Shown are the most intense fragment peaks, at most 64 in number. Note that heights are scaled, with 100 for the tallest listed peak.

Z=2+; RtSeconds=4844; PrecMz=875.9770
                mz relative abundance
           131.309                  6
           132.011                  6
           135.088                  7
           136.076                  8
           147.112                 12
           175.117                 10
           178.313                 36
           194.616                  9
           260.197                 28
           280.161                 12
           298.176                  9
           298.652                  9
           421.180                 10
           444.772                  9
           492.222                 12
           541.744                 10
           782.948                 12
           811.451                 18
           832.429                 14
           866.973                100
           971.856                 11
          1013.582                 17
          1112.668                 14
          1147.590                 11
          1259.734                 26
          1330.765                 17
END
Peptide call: EGPHAFVNVGLADAILK - 0.99
PTMs: none
Monoisotopic mass: 1749.9414 Da
Residues the ladder does not order: P3-H4, N8-I15
Annotation: [(147.112, "y1"), (260.197, "y2"), (421.180, "b4"), (492.222, "b5"), (782.948, "y15 2+"), (811.451, "y16 2+"), (866.973, "p-H2O 2+"), (1013.582, "y10"), (1112.668, "y11"), (1259.734, "y12"), (1330.765, "y13")]

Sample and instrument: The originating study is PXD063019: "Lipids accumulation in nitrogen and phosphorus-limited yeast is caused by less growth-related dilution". Species in the dataset: Yarrowia lipolytica and Rhodotorula toruloides. Sample conditions: strain: IFO0880; material: cells; method: label-free data-dependent acquisition, Orbitrap Fusion Lumos. Protein cleavage by trypsin. Fragmentation technique: HCD.